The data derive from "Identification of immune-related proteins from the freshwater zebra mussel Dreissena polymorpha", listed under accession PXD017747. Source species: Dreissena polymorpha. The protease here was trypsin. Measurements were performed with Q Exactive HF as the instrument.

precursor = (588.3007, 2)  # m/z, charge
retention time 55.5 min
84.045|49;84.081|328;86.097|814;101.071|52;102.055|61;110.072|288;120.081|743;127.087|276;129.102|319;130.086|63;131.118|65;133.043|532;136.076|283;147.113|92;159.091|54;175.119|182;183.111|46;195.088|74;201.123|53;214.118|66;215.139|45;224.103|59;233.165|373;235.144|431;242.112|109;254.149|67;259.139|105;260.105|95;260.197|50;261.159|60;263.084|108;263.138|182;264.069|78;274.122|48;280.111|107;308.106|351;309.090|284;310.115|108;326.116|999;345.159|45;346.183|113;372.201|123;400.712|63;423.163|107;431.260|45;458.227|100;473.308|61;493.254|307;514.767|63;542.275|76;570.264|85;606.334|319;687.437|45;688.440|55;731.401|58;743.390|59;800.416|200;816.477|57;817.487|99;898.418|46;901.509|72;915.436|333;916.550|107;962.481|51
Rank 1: FLDGHLFGNR (confident, 99%)
PTMs: none | Chemical formula: C54H78N16O14 | Precursor error: -1.3 ppm | Intensity explained: 41% | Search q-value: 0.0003 | Measured neutral mass: 1174.587 Da | Residues the ladder does not order: G8-N9
Matched peaks: 86.10 L/I immonium | 120.08 F immonium | 233.17 a2 | 915.44 y8 | 606.33 y5 | 493.25 y4 | 110.07 H immonium | 800.42 y7 | 175.12 y1 | 372.20 y6++ | 346.18 y3 | 310.12 int DGH | 458.23 y8++ | 570.26 b5 | 542.28 a5 | 400.71 y7++ | 514.77 y9++ | 261.16 b2 | 743.39 y6 | 898.42 y8-NH3